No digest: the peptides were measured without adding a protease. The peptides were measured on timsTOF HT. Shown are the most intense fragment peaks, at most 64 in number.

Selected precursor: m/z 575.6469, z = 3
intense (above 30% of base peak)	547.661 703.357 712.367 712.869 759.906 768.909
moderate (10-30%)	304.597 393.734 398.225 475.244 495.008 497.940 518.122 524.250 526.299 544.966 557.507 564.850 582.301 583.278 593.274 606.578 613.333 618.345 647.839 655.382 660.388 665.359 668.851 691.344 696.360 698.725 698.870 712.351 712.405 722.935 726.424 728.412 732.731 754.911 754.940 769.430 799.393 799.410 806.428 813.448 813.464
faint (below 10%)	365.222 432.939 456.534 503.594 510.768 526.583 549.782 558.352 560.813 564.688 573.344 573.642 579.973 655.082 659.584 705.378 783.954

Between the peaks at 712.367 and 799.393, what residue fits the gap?
gap=87.026; residue=serine (S); residue mass=87.032

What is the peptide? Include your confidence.
IEDRVISLSGEHSIIG - high, 99%

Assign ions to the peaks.
- 398.225: b7-H2O^2+
- 526.299: y5
- 613.333: b5
- 668.851: b12^2+
- 703.357: b13-H2O^2+
- 712.367: y7
- 726.424: b6
- 759.906: b14-H2O^2+
- 768.909: b14^2+
- 799.393: y8
- 806.428: y15^2+
- 813.448: b7

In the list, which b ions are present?
b5, b6, b7, b12 and b14.

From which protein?
Superoxide dismutase [Cu-Zn] (Sod1, P08228), residues 100 to 115.

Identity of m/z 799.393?
m/z 799.393 corresponds to y8, i.e. the last 8 residues (SGEHSIIG), charge 1+.